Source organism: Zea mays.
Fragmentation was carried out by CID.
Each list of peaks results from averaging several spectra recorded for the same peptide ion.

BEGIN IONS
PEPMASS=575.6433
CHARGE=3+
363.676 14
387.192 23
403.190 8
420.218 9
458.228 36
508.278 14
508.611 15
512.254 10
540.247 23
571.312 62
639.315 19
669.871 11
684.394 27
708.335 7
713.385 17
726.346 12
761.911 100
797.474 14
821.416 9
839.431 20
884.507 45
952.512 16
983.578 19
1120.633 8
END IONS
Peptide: AMPSFAHVSLILAPDR, probability 99%
Modifications: none | Calculated monoisotopic mass: 1723.9080 Da | Cleavages seen: 10 of 15 | Residues the ladder does not order: A1-M2, S4-A6, P14-R16
Peak assignments: {"387.192": "y3", "458.228": "y4", "571.312": "y5", "684.394": "y6", "797.474": "y7", "884.507": "y8", "983.578": "y9", "1120.633": "y10", "713.385": "y13++", "761.911": "y14++", "508.278": "y14+++", "512.254": "b10-H2O++", "403.190": "int PSFA", "540.247": "int PSFAH", "639.315": "int PSFAHV", "508.611": "y14+++ iso1"}